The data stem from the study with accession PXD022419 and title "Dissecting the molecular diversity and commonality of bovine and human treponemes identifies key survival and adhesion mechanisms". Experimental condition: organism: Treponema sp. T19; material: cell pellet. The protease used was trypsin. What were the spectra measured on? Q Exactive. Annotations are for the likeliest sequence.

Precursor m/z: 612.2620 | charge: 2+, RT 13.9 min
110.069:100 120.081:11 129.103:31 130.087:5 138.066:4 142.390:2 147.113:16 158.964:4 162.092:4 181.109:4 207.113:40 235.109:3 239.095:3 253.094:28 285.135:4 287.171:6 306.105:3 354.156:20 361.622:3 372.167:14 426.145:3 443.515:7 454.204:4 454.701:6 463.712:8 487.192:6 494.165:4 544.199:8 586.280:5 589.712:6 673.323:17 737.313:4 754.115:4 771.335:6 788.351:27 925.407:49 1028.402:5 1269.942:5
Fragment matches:
m/z 147.113: y1
m/z 737.313: y7
m/z 235.109: b2
m/z 372.167: b3
m/z 487.192: b4
m/z 129.103: y1-H2O
m/z 130.087: y1-NH3
m/z 287.171: y3-CH4SO
m/z 673.323: y7-CH4SO
m/z 788.351: y8-CH4SO
m/z 925.407: y9-CH4SO
m/z 354.156: b3-H2O
m/z 207.113: a2
m/z 253.094: int. HD
m/z 285.135: int. FH
m/z 110.069: H immonium
m/z 120.081: F immonium
Top hit: SFHDSANNGM(ox)K
How sure: fairly confident
Could also be: none found
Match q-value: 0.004; Source protein: ABC transporter substrate-binding protein PnrA-like domain-containing protein (HMPREF9195_01189, A0AA87NRV4); Observed mass: 1222.509 Da; Stretches of unproven order: S1-F2, S5-M10